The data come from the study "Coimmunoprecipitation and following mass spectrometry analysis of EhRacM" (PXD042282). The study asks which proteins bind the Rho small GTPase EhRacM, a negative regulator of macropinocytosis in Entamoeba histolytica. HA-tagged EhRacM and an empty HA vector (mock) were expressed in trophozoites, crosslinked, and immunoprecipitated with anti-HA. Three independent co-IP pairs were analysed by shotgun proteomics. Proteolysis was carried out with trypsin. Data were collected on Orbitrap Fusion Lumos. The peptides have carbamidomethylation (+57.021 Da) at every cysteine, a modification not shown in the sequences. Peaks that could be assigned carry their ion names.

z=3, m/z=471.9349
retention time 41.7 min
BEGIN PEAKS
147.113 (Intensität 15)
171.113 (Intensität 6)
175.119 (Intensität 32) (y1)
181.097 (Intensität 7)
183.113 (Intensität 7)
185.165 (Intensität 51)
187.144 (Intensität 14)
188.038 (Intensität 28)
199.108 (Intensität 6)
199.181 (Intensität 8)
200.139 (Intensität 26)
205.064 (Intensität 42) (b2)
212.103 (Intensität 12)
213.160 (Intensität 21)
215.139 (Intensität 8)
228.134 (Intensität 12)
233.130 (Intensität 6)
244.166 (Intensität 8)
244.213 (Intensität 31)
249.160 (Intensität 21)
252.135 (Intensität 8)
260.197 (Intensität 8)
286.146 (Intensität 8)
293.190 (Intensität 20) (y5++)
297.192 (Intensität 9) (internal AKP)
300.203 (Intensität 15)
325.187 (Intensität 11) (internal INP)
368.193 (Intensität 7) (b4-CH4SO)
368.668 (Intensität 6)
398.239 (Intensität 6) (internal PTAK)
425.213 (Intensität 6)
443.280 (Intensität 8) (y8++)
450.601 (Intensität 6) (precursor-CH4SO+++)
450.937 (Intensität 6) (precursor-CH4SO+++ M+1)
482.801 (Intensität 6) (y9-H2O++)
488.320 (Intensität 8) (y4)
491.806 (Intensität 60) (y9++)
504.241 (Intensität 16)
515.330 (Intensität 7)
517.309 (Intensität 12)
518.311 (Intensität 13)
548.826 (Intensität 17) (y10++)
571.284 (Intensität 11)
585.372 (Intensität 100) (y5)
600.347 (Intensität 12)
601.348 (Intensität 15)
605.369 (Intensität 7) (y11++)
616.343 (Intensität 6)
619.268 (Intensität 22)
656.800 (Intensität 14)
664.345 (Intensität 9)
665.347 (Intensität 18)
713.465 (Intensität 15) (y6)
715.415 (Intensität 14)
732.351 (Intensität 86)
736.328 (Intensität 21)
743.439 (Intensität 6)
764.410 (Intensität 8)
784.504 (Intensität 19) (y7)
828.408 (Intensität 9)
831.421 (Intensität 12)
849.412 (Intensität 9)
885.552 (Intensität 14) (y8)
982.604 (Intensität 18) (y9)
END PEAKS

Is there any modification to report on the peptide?
Yes, specifically oxidation on M2.

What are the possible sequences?
GM[+15.9949]INPTAKPSIIR
Match confidence: 99%
Not ruled out: none
Probable co-eluting peptide: LVLDEAER (2+, m/z 472.76): 213.160 [b2], 504.241 [y4], 619.268 [y5], 732.351 [y6], 831.421 [y7]